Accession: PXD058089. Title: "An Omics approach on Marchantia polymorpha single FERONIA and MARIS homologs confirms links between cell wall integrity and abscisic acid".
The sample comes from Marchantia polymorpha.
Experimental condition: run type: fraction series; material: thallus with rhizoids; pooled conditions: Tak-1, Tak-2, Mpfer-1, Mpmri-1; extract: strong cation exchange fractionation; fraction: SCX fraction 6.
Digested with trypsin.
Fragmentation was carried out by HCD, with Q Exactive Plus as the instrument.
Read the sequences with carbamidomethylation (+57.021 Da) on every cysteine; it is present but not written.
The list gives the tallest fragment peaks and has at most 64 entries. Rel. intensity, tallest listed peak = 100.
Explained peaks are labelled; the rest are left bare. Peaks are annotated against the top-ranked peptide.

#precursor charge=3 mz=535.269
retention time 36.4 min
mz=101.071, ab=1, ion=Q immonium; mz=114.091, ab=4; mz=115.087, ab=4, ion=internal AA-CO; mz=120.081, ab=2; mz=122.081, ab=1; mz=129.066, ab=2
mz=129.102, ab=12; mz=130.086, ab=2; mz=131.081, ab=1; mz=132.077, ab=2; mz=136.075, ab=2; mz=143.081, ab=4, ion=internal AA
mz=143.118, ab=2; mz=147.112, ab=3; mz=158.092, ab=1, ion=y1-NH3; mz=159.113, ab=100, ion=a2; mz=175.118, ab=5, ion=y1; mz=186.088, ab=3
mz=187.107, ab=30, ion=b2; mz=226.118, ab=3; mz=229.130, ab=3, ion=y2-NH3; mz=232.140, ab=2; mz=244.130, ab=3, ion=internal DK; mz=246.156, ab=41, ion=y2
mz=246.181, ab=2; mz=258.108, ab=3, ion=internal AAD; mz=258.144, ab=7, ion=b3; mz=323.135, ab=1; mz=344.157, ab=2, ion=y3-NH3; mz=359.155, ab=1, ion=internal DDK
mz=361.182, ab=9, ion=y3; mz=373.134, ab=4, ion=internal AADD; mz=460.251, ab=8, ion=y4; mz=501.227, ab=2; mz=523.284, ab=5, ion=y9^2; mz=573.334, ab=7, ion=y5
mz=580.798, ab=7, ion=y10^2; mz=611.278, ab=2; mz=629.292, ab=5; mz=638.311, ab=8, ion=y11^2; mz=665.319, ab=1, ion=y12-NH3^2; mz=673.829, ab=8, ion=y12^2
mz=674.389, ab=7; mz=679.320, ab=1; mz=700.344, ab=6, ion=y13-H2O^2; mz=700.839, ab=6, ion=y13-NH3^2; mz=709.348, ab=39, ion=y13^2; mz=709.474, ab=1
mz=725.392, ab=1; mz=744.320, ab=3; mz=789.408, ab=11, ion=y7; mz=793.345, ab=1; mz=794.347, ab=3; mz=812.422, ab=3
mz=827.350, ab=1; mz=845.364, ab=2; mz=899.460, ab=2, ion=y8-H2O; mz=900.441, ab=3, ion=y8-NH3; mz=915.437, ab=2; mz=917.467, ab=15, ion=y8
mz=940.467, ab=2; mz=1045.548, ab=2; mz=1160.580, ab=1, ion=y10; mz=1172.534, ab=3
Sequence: SVAADDKQDTLVDAR (near certain, 99%)
PTMs: none
Molecular formula: C65H110N20O27
Monoisotopic mass: 1602.7849 Da
Matched intensity: 80%
Backbone bonds with an ion: 12 of 14
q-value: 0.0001
Measured neutral mass: 1602.785 Da